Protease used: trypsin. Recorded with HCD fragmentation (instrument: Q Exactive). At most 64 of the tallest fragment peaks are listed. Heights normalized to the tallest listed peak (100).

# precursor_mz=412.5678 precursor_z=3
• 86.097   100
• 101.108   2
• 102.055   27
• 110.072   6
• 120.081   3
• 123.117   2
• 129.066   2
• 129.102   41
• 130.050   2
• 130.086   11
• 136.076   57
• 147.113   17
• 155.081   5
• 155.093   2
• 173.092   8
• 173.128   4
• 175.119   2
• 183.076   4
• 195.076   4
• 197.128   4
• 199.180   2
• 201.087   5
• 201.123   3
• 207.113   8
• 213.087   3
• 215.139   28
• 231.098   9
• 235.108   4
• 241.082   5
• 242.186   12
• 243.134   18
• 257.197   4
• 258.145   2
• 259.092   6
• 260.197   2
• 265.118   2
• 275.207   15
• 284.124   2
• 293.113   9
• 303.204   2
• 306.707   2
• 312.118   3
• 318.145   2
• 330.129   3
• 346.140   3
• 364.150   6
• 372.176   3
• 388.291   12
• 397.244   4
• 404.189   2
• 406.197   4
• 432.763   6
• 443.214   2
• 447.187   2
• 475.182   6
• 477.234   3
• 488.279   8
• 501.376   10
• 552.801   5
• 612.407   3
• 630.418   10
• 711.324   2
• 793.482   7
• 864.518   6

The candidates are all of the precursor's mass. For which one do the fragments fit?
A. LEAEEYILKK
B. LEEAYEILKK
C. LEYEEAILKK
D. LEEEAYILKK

B

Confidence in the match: 99%
Identified fragments:
- y1, 147.113
- y2, 275.207
- y3, 388.291
- y4, 501.376
- y5, 630.418
- y6, 793.482
- y6 2+, 397.244
- y7, 864.518
- y7 2+, 432.763
- b2, 243.134
- b3, 372.176
- b4, 443.214
- y1-H2O, 129.102
- y1-NH3, 130.086
- y2-H2O, 257.197
- y5-H2O, 612.407
- y5-H2O 2+, 306.707
- y8-H2O 2+, 488.279
- y9-H2O 2+, 552.801
- a2, 215.139
- EA-CO internal, 173.092
- EA-H2O internal, 183.076
- EA internal, 201.087
- AY-CO internal, 207.113
- EE-CO internal, 231.098
- AY internal, 235.108
- EE-H2O internal, 241.082
- LK internal, 242.186
- EE internal, 259.092
- YE-CO internal, 265.118
- YE internal, 293.113
- EEA-H2O internal, 312.118
- EEA internal, 330.129
- EAY-H2O internal, 346.140
- EAY internal, 364.150
- YEI internal, 406.197
- AYEI internal, 477.234
- imm. L/I, 86.097
- imm. K, 101.108
- imm. E, 102.055
- imm. Y, 136.076